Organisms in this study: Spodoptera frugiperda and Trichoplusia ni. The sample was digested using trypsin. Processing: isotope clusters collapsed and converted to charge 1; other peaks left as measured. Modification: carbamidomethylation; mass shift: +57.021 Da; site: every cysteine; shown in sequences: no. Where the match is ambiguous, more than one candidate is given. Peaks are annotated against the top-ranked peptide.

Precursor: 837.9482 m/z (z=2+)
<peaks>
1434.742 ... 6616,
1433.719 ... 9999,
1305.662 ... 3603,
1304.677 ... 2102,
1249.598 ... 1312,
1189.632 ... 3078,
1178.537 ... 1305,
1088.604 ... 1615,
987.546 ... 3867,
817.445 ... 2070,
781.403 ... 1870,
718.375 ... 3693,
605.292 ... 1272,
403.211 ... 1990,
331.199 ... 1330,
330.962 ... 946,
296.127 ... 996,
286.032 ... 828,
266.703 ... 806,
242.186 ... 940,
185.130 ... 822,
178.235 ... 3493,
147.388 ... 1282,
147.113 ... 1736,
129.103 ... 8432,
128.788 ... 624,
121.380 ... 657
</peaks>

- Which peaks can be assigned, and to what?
  1433.719 y13; 987.546 y9; 718.375 y6; 1189.632 y11; 1304.677 y12; 817.445 y7; 403.211 y3; 781.403 y14^2+; 1088.604 y10; 605.292 y5; 242.186 b2; 185.130 LA internal

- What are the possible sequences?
  IKEDTTGLVLAMPMR (0.99)

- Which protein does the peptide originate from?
  SFRICE_012293 (SFRICE_012293, A0A2H1W9B9, Spodoptera frugiperda), residues 245 to 259 (other genes whose proteins hold it: 2).

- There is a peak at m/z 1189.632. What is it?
  The peak at m/z 1189.632 is assigned to y11, which represents the last 11 residues (TTGLVLAMPMR), charge 1+.